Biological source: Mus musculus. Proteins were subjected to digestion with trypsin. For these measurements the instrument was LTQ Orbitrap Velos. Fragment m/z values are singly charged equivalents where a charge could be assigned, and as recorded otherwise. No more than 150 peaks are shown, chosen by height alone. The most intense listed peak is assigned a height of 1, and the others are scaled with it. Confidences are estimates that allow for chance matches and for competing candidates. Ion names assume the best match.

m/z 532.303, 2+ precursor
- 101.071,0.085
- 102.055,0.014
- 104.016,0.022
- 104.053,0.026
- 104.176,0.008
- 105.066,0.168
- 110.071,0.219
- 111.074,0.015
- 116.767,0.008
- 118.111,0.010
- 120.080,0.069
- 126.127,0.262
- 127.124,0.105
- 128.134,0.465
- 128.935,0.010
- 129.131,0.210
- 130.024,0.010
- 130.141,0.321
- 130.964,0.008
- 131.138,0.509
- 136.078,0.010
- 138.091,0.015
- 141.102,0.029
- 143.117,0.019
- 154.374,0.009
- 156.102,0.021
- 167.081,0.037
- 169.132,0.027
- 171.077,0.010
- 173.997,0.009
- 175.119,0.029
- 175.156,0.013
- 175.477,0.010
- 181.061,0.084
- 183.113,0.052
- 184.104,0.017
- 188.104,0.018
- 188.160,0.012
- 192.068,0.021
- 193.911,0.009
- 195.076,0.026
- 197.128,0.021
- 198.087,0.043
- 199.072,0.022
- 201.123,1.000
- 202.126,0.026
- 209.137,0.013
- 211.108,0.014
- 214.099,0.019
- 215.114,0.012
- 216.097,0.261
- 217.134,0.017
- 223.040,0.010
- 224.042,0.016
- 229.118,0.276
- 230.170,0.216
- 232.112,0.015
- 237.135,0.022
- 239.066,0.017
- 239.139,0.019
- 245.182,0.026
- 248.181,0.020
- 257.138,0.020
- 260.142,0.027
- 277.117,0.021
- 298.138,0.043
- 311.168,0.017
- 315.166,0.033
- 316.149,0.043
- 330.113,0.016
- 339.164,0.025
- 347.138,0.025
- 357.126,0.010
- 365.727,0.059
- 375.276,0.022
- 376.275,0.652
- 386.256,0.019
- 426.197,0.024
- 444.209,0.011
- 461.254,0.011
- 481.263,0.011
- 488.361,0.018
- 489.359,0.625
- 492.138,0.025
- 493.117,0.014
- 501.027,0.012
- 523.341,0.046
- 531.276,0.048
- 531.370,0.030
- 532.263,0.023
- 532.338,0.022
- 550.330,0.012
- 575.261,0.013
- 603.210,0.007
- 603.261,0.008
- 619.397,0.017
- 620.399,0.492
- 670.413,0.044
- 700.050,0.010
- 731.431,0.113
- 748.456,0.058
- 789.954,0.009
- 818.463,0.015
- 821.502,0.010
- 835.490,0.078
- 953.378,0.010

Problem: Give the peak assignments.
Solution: 376.275 is y1 +K[+229.1629]; 489.359 is y2 +L; 620.399 is y3 +M; 748.456 is y4 +Q; 835.490 is y5 +S; 229.118 is b2 +DL; 316.149 is b3 +S; 444.209 is b4 +Q; 731.431 is y4-NH3; 818.463 is y5-NH3; 211.108 is b2-H2O; 298.138 is b3-H2O; 426.197 is b4-H2O; 201.123 is a2; 188.104 is SQ-CO internal; 198.087 is SQ-H2O internal; 216.097 is SQ internal; 347.138 is SQM internal; 101.071 is immonium Q; 104.053 is immonium M; 230.170 is whole tag; 126.127 is reporter; 127.124 is reporter; 128.134 is reporter; 129.131 is reporter; 130.141 is reporter; 131.138 is reporter; 202.126 is a2 isotope

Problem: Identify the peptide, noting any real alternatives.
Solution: DLSQMLK[+229.1629] - confident, 98%

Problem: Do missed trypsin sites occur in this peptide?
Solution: There are none.

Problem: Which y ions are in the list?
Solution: y1, y2, y3, y4 and y5.